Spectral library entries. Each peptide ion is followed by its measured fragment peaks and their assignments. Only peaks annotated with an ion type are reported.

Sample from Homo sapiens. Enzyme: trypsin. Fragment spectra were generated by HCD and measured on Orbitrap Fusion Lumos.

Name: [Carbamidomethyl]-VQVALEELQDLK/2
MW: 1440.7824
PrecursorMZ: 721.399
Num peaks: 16
129.101 578 a1
147.112 70 y1
257.159 92 a2
260.196 86 y2
285.154 675 b2
375.220 115 y3
384.222 239 b3
455.259 167 b4
616.359 67 y5
745.402 83 y6
874.444 213 y7
987.523 226 y8
1058.565 741 y9
1157.633 999 y10
1268.658 109 y11-NH3
1285.691 161 y11
Posterior probability: 85%

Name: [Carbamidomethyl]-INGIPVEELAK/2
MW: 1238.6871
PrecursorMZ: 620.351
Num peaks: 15
129.101 104 y1-H2O
143.117 409 a1
147.112 50 y1
171.111 38 b1
201.122 110 y2-NH3
229.117 53 int. VE
285.154 113 b2
342.176 407 b3
427.264 64 a4
455.212 41 int. PVEE
455.258 74 b4
639.334 41 int. PVEELA
785.436 999 y7
955.542 240 y9
1069.581 213 y10
Posterior probability: 90%

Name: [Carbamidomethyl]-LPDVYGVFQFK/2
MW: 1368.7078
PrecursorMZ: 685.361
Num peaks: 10
120.080 338 immonium F
143.117 999 a1
312.154 225 int. PDV
569.306 199 y4
600.305 346 y10++
725.395 280 y6
888.457 440 y7
987.527 161 y8
1102.551 302 y9
1199.603 718 y10
Posterior probability: 90%